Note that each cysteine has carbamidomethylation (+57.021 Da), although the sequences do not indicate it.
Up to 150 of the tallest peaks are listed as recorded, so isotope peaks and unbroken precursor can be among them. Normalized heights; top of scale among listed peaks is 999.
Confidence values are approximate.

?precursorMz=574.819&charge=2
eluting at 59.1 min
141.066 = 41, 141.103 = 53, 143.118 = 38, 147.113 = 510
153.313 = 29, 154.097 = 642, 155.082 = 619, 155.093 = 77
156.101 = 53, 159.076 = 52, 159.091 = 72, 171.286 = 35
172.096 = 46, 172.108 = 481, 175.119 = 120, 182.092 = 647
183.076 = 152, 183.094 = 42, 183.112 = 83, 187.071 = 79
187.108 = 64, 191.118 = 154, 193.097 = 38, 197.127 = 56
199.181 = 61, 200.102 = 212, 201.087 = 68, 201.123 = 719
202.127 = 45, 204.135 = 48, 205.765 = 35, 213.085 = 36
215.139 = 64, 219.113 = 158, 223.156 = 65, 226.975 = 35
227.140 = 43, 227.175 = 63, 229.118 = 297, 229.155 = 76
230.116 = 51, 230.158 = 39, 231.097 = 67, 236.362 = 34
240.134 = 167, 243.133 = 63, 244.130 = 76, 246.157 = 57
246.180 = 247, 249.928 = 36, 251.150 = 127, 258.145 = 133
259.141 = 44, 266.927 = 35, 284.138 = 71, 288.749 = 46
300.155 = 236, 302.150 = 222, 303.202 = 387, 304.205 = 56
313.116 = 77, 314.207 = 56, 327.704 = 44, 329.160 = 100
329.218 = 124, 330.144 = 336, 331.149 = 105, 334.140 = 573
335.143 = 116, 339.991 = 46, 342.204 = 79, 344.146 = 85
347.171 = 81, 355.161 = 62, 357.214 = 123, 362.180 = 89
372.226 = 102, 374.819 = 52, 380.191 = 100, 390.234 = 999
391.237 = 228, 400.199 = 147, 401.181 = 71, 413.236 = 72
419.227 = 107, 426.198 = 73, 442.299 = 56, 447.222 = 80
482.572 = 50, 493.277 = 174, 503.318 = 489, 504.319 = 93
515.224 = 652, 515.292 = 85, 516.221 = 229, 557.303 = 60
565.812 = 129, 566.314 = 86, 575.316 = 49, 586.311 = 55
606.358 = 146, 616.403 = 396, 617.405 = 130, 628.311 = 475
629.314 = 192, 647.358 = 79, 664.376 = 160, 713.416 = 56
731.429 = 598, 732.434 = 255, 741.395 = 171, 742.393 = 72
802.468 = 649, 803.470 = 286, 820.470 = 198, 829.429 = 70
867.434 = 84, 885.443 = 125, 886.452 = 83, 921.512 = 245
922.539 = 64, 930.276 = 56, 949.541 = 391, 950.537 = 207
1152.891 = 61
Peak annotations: y1 +K (147.113); y2 +V (246.180); y3 +G (303.202); y4 +S (390.234); y5 +L (503.318); y6 +L (616.403); y7 +D (731.429); y8 +A (802.468); y9 +F (949.541); b2 +QA (200.102); b3 +F (347.171); y2-NH3 (229.155); y4-H2O (372.226); y7-H2O (713.416); y7-H2O 2+ (357.214); b2-H2O (182.092); b2-NH3 (183.076); b3-H2O (329.160); b3-NH3 (330.144); b4-H2O (400.199); b4-NH3 (401.181); b5-H2O (515.224); b6-H2O (628.311); b7-H2O (741.395); b9-H2O (885.443); a2 (172.108); p-H2O 2+ (565.812); AD-CO internal (159.076); LS-H2O internal (183.112); AD internal (187.071); AF-CO internal (191.118); LL-CO internal (199.181); LS internal (201.123); AF internal (219.113); LL internal (227.175); DL internal (229.118); LSG-H2O internal (240.134); SGV internal (244.130); LSG internal (258.145); ADL internal (300.155); LLS internal (314.207); FAD internal (334.140); DLL internal (342.204); ADLL internal (413.236); FADL internal (447.222); b2-H2O M+1 (183.094); LS internal M+1 (202.127); y3 M+1 (304.205); b3-NH3 M+1 (331.149); FAD internal M+1 (335.143); y4 M+1 (391.237); y5 M+1 (504.319); p-H2O 2+ M+1 (566.314); y6 M+1 (617.405); b6-H2O M+1 (629.314); y7 M+1 (732.434); b7-H2O M+1 (742.393); y8 M+1 (803.470); b9-H2O M+1 (886.452); y9 M+1 (950.537)
Candidates: {"QAFADLLSGVK": 0.99}
PTMs: none | Calculated mass: 1147.6237 Da | Bond coverage: 9 of 10 | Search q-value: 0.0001 | From protein: Nitroalkane oxidase (MMYC01_204518, A0A175W5N1) | Protein's organism: Madurella mycetomatis | Order not fixed by the main ion series: Q1-A2

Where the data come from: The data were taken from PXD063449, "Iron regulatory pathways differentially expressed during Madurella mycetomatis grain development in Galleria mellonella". Sample: Madurella mycetomatis. Sample conditions: strain: MM55; material: mycelia; treatment: iron limitation; time: 7 days; medium: iron-deplete yeast nitrogen base with glucose and glutamine, pH 6.5; extract: SDS lysate, FASP tryptic digest. The proteins underwent trypsin digestion. Acquisition: HCD on Q Exactive.